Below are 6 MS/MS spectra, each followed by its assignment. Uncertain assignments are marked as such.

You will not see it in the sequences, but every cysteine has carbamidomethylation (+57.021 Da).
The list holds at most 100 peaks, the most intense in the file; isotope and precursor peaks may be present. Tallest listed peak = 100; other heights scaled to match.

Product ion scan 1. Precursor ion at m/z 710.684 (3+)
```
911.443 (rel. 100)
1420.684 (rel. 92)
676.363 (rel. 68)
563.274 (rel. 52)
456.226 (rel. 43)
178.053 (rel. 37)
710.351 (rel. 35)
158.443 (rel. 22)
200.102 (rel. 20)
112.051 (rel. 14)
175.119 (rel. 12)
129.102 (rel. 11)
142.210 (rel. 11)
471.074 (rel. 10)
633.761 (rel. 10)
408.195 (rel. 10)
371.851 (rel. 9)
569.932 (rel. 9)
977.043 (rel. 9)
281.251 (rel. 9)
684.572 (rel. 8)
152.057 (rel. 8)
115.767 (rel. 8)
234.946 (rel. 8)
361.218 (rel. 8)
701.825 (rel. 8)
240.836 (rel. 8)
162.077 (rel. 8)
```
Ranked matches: unknown

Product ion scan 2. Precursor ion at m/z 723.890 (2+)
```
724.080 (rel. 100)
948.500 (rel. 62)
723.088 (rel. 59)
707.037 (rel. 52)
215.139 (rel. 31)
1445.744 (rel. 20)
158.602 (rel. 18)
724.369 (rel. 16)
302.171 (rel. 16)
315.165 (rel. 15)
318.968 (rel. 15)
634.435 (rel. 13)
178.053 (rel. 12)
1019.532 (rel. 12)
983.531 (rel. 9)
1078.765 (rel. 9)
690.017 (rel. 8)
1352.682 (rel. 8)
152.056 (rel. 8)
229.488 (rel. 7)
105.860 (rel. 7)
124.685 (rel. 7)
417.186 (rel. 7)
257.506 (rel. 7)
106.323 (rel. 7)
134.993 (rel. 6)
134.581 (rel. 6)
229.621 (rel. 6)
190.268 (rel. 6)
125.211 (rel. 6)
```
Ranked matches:
* SINIAPSANAYVAR [60%]
What each peak is:
315.165: b3
948.500: y9
1019.532: y10

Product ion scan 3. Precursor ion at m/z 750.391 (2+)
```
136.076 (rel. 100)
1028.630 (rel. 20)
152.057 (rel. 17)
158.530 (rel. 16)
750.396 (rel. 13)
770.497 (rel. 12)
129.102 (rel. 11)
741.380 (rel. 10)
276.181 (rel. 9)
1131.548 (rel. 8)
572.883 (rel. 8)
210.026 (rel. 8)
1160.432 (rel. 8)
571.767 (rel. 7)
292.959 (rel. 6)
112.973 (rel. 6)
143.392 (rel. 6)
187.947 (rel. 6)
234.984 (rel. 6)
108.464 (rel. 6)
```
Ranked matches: no reliable match

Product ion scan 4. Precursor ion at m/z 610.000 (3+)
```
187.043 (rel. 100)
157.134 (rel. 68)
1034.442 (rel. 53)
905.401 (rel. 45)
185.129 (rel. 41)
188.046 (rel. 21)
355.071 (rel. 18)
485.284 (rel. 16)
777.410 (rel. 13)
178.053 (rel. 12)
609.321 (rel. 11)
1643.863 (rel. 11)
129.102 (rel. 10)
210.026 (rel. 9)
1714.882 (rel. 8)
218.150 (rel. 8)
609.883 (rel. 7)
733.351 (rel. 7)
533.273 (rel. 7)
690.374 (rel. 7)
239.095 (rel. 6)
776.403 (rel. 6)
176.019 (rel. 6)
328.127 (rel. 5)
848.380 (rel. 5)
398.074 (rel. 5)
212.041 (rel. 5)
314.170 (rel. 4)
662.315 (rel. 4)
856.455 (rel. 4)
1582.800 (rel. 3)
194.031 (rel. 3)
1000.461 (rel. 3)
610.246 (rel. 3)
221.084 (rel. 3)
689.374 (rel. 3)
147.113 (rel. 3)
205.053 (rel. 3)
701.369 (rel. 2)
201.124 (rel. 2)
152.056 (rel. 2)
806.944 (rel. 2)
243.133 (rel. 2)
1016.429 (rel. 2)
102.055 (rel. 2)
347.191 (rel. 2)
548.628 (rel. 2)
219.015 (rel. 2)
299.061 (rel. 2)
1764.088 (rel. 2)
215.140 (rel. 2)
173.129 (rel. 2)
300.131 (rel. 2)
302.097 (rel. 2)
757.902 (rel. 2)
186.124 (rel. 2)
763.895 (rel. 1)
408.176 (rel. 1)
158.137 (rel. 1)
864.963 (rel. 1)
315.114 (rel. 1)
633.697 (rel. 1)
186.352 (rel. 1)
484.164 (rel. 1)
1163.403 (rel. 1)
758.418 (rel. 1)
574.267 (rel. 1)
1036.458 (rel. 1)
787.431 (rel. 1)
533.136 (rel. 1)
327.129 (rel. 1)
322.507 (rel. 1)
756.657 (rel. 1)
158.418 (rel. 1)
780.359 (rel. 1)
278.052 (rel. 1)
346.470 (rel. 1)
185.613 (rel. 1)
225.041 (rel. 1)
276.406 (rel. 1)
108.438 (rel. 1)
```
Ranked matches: no reliable match

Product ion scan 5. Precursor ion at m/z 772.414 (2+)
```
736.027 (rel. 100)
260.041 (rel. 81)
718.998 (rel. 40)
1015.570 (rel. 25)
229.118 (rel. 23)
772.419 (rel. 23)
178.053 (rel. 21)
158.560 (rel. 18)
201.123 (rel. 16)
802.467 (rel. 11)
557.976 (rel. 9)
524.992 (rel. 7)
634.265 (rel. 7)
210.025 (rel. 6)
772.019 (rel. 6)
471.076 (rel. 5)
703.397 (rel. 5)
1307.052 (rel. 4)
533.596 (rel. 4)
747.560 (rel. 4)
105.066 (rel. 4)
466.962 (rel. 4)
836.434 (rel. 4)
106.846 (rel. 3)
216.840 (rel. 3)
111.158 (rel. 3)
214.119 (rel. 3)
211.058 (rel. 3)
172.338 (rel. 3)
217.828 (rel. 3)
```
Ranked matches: unassigned

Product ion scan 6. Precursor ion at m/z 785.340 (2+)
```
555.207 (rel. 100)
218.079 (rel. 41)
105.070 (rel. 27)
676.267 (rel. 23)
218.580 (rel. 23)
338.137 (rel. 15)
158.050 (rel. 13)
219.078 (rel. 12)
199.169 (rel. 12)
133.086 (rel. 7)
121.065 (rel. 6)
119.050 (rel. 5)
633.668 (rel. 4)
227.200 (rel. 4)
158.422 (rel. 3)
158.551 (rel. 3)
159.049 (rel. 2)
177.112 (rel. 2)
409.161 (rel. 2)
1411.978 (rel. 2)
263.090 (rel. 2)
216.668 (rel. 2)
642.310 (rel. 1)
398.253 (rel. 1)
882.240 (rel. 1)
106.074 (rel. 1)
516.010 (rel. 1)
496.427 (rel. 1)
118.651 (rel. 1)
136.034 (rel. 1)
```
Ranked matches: not identified

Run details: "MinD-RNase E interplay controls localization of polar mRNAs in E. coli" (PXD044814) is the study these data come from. Material from Escherichia coli was analysed. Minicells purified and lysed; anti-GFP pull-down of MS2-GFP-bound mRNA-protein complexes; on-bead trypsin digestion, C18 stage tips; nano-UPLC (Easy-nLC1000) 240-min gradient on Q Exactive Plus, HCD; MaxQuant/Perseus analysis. Protease for the digest: trypsin. The peptides were measured on Q Exactive Plus. The software merged each recognised isotope cluster into one peak at charge 1.